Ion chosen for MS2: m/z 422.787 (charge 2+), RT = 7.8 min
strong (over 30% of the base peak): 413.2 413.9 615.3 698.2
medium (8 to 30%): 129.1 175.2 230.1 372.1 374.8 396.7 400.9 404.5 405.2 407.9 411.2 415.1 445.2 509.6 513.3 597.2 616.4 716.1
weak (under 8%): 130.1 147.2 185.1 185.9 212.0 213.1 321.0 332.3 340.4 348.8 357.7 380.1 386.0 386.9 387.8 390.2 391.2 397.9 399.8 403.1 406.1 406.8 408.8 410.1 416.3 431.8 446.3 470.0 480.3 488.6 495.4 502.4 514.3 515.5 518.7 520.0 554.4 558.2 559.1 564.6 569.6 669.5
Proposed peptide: TKGILGKK (0.99)
Elemental formula: C38H73N11O10 | Theoretical neutral mass: 843.5542 Da | Share of listed intensity explained: 46% | Bonds covered: 4 of 7 | From protein: Large ribosomal subunit protein uL3 (rplC, A0A2T5IPA3) | Residues: 2-9 | Measured neutral mass: 843.559 Da | Order taken from the database: T1-K2, G3-I4, G6-K7
Explained peaks:
y6	615.3
precursor-H2O^2	413.9
b7	698.2
y1-H2O	129.1
b2	230.1
y7^2 or a4	372.1
y6 iso1	616.4
b5	513.3
y4	445.2
y3	332.3
b2-H2O	212.0
b5 iso1	514.3
y1	147.2

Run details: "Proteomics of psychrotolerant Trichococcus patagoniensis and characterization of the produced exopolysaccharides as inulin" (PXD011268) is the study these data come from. The sample comes from Trichococcus patagoniensis. Protease used: trypsin. Mass spectrometer: LTQ Orbitrap. Fragmentation method: CID. Fragments were measured at unit resolution, so match them within 0.5 m/z.